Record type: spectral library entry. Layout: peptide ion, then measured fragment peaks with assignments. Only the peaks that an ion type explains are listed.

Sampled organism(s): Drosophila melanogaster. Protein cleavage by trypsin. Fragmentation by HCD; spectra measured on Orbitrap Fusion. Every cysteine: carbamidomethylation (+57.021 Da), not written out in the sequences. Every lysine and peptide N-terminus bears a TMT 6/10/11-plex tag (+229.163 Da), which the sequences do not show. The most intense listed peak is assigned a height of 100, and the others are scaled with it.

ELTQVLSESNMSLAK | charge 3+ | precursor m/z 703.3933
173.128: 4 (int LS-CO)
183.113: 6 (int LS-H2O)
189.087: 5 (int SE-CO)
199.071: 6 (int SE-H2O)
201.123: 7 (int LS)
202.082: 5 (int SN)
217.082: 12 (int SE)
219.079: 3 (int MS)
230.170: 24 (intact tag)
331.217: 3 (a1)
333.123: 4 (int SNM)
359.212: 11 (b1)
376.275: 42 (y1)
447.312: 63 (y2)
472.296: 11 (b2)
555.333: 11 (b3-H2O)
560.396: 30 (y3)
573.344: 20 (b3)
629.417: 3 (y4-H2O)
647.428: 53 (y4)
673.407: 10 (a4)
683.392: 10 (b4-H2O)
701.402: 100 (b4)
772.477: 6 (a5)
778.468: 12 (y5)
783.445: 3 (b5-NH3)
800.470: 74 (b5)
885.561: 3 (a6)
892.507: 5 (y6)
913.554: 28 (b6)
962.518: 2 (y7-NH3)
979.542: 6 (y7)
982.573: 6 (b7-H2O)
1000.584: 8 (b7)
1111.620: 3 (b8-H2O)
1129.629: 4 (b8)
1195.619: 3 (y9)
ID confidence: 0.99

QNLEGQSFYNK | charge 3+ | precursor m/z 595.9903
120.081: 78 (immonium F)
136.076: 50 (immonium Y)
186.087: 12 (int GQ)
230.169: 100 (intact tag)
358.228: 12 (b1)
376.275: 59 (y1)
472.272: 57 (b2)
473.297: 7 (y2-NH3)
490.320: 54 (y2)
557.363: 19 (a3)
585.357: 44 (b3)
636.356: 6 (y3-NH3)
653.383: 52 (y3)
686.404: 10 (a4)
714.399: 45 (b4)
771.420: 23 (b5)
800.451: 11 (y4)
871.483: 9 (a6)
887.482: 10 (y5)
899.479: 18 (b6)
968.500: 18 (b7-H2O)
986.511: 10 (b7)
ID confidence: 0.99

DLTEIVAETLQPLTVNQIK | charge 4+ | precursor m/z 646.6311
230.170: 14 (intact tag)
339.204: 15 (int LQP)
376.275: 92 (y1)
458.281: 18 (b2)
489.359: 37 (y2)
559.328: 29 (b3)
617.417: 31 (y3)
660.379: 16 (a4)
688.371: 100 (b4)
731.462: 27 (y4)
801.455: 100 (b5)
900.523: 30 (b6)
ID confidence: 0.99

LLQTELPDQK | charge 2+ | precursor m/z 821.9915
230.170: 100 (intact tag)
315.258: 29 (a1)
343.254: 44 (b1)
376.276: 34 (y1)
504.334: 65 (y2)
584.398: 22 (b3)
716.413: 70 (y4)
814.488: 49 (b5)
927.571: 16 (b6)
ID confidence: 0.99